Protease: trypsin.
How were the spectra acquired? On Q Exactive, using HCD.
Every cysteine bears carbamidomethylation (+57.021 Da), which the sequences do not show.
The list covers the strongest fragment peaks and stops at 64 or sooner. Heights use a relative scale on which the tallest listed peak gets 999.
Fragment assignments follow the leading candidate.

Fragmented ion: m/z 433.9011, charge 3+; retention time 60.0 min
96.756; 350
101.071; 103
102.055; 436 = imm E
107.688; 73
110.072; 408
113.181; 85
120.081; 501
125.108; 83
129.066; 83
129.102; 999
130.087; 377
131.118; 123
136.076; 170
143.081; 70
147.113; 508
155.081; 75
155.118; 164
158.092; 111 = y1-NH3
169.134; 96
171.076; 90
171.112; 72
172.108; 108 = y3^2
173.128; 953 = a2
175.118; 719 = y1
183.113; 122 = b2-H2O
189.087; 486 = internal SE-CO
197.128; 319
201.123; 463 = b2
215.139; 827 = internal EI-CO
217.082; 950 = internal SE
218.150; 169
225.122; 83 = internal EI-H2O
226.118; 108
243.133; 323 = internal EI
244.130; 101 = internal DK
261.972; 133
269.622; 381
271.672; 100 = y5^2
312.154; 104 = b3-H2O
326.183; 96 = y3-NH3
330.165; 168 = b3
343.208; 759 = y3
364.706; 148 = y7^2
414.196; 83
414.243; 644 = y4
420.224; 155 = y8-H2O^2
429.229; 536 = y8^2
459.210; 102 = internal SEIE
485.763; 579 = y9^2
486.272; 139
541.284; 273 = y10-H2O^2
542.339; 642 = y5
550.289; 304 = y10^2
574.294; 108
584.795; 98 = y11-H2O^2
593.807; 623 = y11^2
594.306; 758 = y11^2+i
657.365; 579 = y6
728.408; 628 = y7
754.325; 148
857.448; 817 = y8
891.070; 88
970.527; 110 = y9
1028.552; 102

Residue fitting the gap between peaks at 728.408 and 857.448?
Subtraction gives 129.040, which matches the residue mass of glutamate (E) (129.043).

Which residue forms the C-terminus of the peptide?
R (arginine).

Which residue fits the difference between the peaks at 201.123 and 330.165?
The separation is 129.042, consistent with glutamate (E) at residue mass 129.043.

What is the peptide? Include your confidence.
LSEIEADKAPAR (99%)